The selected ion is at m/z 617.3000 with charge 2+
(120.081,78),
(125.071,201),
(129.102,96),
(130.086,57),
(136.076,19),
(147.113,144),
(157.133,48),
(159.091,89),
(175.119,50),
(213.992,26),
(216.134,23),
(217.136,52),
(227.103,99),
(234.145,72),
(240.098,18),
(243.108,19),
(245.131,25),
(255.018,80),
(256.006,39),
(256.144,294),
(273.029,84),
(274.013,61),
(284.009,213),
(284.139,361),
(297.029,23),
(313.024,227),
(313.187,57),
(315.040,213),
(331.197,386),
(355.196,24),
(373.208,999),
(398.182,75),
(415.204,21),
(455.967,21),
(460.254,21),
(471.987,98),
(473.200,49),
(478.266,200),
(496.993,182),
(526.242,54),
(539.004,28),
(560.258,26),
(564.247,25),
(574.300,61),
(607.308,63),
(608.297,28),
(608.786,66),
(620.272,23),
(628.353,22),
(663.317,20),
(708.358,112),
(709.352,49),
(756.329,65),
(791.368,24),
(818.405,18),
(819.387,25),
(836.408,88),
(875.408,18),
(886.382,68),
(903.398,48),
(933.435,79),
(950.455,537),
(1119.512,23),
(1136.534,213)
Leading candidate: PWNQTEFPSK, confident
Mods: none
Elemental formula: C57H80N14O17
Intensity explained: 53%
Bonds covered: 9 of 9
Source protein: Cell division cycle-associated protein 3 (CDCA3, Q99618)
Taxon: Homo sapiens
Residues the ladder does not order: none
Labelled peaks: F immonium = 120.081, y1-H2O = 129.102, y1-NH3 = 130.086, y1 = 147.113, W immonium = 159.091, y2-H2O = 216.134, y2 = 234.145, internal-NQ = 243.108, a2 = 256.144, b2 = 284.139, y3-H2O = 313.187, y3 = 331.197, b3 = 398.182, y4-H2O = 460.254, internal-NQTE = 473.200, y4 = 478.266, b4 = 526.242, y9-NH3++ = 560.258, y5 = 607.308, prec-H2O++ = 608.297, prec-NH3++ = 608.786, y6 = 708.358, b6 = 756.329, y7-H2O = 818.405, y7-NH3 = 819.387, y7 = 836.408, a7 = 875.408, b7 = 903.398, y8-NH3 = 933.435, y8 = 950.455, y9-NH3 = 1119.512, y9 = 1136.534

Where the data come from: This one is from Homo sapiens. Fragment ions were generated by HCD.